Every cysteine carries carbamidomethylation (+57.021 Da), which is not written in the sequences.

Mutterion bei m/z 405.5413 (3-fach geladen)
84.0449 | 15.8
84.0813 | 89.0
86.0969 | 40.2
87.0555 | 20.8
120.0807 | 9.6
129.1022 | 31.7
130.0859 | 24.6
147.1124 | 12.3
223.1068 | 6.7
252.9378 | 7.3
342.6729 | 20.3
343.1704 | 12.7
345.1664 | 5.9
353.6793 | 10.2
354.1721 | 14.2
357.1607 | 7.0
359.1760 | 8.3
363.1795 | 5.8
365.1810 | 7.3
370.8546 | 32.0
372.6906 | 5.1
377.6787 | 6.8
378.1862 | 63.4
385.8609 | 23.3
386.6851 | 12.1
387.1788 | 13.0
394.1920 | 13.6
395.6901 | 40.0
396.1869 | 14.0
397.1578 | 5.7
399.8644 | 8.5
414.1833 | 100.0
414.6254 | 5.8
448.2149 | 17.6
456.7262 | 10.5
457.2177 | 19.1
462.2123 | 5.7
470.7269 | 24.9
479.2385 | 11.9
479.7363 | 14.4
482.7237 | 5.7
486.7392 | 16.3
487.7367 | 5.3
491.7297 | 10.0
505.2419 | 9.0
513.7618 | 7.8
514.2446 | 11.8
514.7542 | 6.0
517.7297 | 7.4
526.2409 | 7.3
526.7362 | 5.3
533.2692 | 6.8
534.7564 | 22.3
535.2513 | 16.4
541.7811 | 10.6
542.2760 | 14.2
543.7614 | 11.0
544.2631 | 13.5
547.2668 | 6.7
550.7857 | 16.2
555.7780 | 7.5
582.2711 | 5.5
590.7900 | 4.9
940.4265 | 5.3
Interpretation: NGIYIIDLQK with a calcium ion in place of two protons (+37.947 Da); the site is not settled
Match confidence: 25%
Lower-ranked matches: none of these 75%
Identified fragments: 147.1124 = y1 | 550.7857 = y9^2 | 448.2149 = b4 | 940.4265 = b8 | 129.1022 = y1-H2O | 130.0859 = y1-NH3 | 456.7262 = y7-H2O^2 | 457.2177 = y7-NH3^2 | 513.7618 = y8-NH3^2 | 541.7811 = y9-H2O^2 | 542.2760 = y9-NH3^2 | 87.0555 = a1 | 399.8644 = precursor-NH3^3 | 84.0449 = imm. Q-NH3 | 84.0813 = imm. K-NH3 | 86.0969 = imm. L/I

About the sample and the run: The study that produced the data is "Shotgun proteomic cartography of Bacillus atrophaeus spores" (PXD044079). Biological source: Bacillus atrophaeus ATCC 9372. Recorded for this sample: strain: ATCC 9372; material: spores; extract: SDS-PAGE single band, trypsin digest. Digestion of the proteins employed trypsin. The data come from Q Exactive HF.